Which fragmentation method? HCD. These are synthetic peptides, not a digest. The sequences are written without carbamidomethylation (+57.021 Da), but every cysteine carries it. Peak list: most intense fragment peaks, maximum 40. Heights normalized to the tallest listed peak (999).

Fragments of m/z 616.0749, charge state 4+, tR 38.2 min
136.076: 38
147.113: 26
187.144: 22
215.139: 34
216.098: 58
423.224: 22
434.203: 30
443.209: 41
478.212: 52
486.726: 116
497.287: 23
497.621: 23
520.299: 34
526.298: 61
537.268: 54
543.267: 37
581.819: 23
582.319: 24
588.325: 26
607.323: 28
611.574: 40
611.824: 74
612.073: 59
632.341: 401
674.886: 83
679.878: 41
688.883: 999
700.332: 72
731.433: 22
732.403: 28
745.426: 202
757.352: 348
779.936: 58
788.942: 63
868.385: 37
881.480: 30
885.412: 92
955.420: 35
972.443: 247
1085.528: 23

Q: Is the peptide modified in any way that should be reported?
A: No reportable modification.

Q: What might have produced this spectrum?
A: ITFIHKEAPPEIISQGYNFEK
Chance of being right: 0.99

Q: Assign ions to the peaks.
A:
- 147.113: y1+
- 423.224: y3+
- 537.268: y4+
- 700.332: y5+
- 757.352: y6+
- 885.412: y7+
- 443.209: y7++
- 972.443: y8+
- 486.726: y8++
- 1085.528: y9+
- 543.267: y9++
- 215.139: b2+
- 632.341: b11++
- 688.883: b12++
- 745.426: b13++
- 497.287: b13+++
- 788.942: b14++
- 526.298: b14+++
- 881.480: b16++
- 868.385: y7-NH3+
- 434.203: y7-H2O++
- 955.420: y8-NH3+
- 478.212: y8-NH3++
- 679.878: b12-H2O++
- 779.936: b14-H2O++
- 187.144: a2+
- 611.574: parent-H2O++++
- 611.824: parent-NH3++++
- 216.098: int. SQ
- 136.076: Y immonium
- 497.621: b13+++ 13C
- 612.073: parent-NH3++++ 13C